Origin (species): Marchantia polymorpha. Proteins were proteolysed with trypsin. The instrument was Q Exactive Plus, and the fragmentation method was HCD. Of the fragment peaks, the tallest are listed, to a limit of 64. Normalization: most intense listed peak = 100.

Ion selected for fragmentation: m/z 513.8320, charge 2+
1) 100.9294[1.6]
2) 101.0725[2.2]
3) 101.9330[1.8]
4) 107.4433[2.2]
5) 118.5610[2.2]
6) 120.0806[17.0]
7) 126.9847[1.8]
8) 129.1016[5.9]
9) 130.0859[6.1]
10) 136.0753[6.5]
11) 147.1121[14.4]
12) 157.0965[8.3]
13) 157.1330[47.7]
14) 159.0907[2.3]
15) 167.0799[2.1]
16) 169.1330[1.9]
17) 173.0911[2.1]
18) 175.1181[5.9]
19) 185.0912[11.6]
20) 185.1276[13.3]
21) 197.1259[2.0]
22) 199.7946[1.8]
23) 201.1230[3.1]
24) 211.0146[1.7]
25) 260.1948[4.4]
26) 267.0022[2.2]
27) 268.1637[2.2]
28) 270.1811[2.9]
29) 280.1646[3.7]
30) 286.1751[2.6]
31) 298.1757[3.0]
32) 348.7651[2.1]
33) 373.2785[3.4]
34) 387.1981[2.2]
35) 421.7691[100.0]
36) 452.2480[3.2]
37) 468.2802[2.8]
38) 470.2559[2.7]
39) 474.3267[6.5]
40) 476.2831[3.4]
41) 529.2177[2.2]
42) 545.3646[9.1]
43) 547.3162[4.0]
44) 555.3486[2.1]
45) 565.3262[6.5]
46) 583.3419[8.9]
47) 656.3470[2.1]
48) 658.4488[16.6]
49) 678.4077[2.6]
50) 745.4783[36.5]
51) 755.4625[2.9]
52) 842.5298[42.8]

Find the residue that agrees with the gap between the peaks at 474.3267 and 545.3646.
A difference of 71.0379 is observed; it matches alanine (A), residue mass 71.0371.

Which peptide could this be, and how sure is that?
AIPSLATLLK [0.99]

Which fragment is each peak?
147.11 = y1 +K; 260.19 = y2 +L; 373.28 = y3 +L; 474.33 = y4 +T; 545.36 = y5 +A; 658.45 = y6 +L; 745.48 = y7 +S; 842.53 = y8 +P; 421.77 = y8^2; 185.13 = b2 +AI; 129.10 = y1-H2O; 130.09 = y1-NH3; 157.13 = a2; 157.10 = int. PS-CO; 167.08 = int. PS-H2O; 173.09 = int. AT; 185.09 = int. PS; 201.12 = int. SL; 268.16 = int. LAT-H2O; 280.16 = int. IPS-H2O; 286.18 = int. LAT; 298.18 = int. IPS; 470.26 = int. PSLAT; 583.34 = int. PSLATL

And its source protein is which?
C2 domain-containing protein (AXG93_1921s1210, A0A176WMR2), residues 1241 to 1250; number of other genes with the same peptide: 1.

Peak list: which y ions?
y1, y2, y3, y4, y5, y6, y7 and y8.

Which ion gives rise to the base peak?
Ion y8^2 is the peak at m/z 421.7691: the last 8 residues (PSLATLLK), charge 2+.